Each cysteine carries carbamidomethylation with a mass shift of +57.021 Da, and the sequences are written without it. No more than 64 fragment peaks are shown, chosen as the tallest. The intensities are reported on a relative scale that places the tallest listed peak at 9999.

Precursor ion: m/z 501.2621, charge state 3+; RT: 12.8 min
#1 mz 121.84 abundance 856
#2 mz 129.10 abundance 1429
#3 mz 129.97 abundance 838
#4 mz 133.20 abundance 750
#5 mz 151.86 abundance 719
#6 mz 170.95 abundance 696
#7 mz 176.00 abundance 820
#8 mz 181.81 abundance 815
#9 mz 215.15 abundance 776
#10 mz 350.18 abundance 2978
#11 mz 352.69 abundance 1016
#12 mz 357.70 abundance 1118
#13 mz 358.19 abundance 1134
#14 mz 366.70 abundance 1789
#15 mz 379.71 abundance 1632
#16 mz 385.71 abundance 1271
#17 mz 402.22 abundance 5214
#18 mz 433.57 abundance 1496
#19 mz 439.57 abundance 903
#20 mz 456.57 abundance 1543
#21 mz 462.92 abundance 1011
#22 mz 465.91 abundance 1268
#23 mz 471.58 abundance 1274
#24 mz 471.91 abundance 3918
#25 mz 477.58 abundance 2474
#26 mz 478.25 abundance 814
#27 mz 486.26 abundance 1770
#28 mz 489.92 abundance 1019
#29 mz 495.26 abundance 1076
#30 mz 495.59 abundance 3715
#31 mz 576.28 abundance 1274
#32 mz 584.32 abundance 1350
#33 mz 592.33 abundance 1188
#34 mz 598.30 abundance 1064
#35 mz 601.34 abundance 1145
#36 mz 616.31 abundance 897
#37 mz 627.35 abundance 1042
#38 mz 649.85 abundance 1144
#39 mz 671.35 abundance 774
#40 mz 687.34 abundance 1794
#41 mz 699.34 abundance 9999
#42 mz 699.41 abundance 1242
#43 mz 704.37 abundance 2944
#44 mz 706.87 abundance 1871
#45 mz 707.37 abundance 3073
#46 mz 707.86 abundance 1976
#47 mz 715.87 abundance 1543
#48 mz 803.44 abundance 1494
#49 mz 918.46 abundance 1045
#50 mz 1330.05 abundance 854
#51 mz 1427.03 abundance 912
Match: DRKSPDVKRESNA
How sure: high, 99%
Modified residues: none; Molecular formula: C60H104N22O23; Theoretical neutral mass: 1500.7645 Da; Precursor mass error: +0.0 ppm; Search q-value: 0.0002; Protein: Cyclin-T-like (LOC113504303, A0A7E5WQB7); Residues: 636-648; Species: Trichoplusia ni; Precursor neutral mass: 1500.764 Da; Order not shown by the fragments: R2-P5, R9-S11
Peak annotations:
#1 mz 121.84 abundance 856 assignment n/a
#2 mz 129.10 abundance 1429 assignment n/a
#3 mz 129.97 abundance 838 assignment n/a
#4 mz 133.20 abundance 750 assignment n/a
#5 mz 151.86 abundance 719 assignment n/a
#6 mz 170.95 abundance 696 assignment n/a
#7 mz 176.00 abundance 820 assignment n/a
#8 mz 181.81 abundance 815 assignment n/a
#9 mz 215.15 abundance 776 assignment n/a
#10 mz 350.18 abundance 2978 assignment b6²⁺
#11 mz 352.69 abundance 1016 assignment y6²⁺
#12 mz 357.70 abundance 1118 assignment n/a
#13 mz 358.19 abundance 1134 assignment n/a
#14 mz 366.70 abundance 1789 assignment n/a
#15 mz 379.71 abundance 1632 assignment n/a
#16 mz 385.71 abundance 1271 assignment n/a
#17 mz 402.22 abundance 5214 assignment y7²⁺
#18 mz 433.57 abundance 1496 assignment n/a
#19 mz 439.57 abundance 903 assignment n/a
#20 mz 456.57 abundance 1543 assignment n/a
#21 mz 462.92 abundance 1011 assignment y12³⁺
#22 mz 465.91 abundance 1268 assignment n/a
#23 mz 471.58 abundance 1274 assignment n/a
#24 mz 471.91 abundance 3918 assignment n/a
#25 mz 477.58 abundance 2474 assignment n/a
#26 mz 478.25 abundance 814 assignment n/a
#27 mz 486.26 abundance 1770 assignment n/a
#28 mz 489.92 abundance 1019 assignment n/a
#29 mz 495.26 abundance 1076 assignment precursor-H2O³⁺
#30 mz 495.59 abundance 3715 assignment precursor-NH3³⁺
#31 mz 576.28 abundance 1274 assignment y5
#32 mz 584.32 abundance 1350 assignment b5
#33 mz 592.33 abundance 1188 assignment n/a
#34 mz 598.30 abundance 1064 assignment n/a
#35 mz 601.34 abundance 1145 assignment n/a
#36 mz 616.31 abundance 897 assignment n/a
#37 mz 627.35 abundance 1042 assignment n/a
#38 mz 649.85 abundance 1144 assignment b11²⁺
#39 mz 671.35 abundance 774 assignment a6
#40 mz 687.34 abundance 1794 assignment y6-NH3
#41 mz 699.34 abundance 9999 assignment b6
#42 mz 699.41 abundance 1242 assignment n/a
#43 mz 704.37 abundance 2944 assignment y6
#44 mz 706.87 abundance 1871 assignment b12²⁺
#45 mz 707.37 abundance 3073 assignment b12²⁺+i
#46 mz 707.86 abundance 1976 assignment n/a
#47 mz 715.87 abundance 1543 assignment n/a
#48 mz 803.44 abundance 1494 assignment y7
#49 mz 918.46 abundance 1045 assignment y8
#50 mz 1330.05 abundance 854 assignment n/a
#51 mz 1427.03 abundance 912 assignment n/a

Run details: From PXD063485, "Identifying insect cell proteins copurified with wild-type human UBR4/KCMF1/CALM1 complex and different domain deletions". The sample was prepared from Trichoplusia ni. Complexes overexpressed in High Five cells, purified by HisTrap and size-exclusion chromatography; in-solution urea denaturation, DTT/IAA, digestion with trypsin, LysC or AspN (semi-specific N-terminal search); Orbitrap Exploris 480. Conditions of this sample: strain: High Five cells; material: purified recombinant human UBR4/KCMF1/CALM1 complex with copurified insect proteins; extract: HisTrap affinity and size-exclusion purification. The proteins had been digested by Asp-N. Peptides were fragmented with HCD and the spectra were recorded on Orbitrap Exploris 480.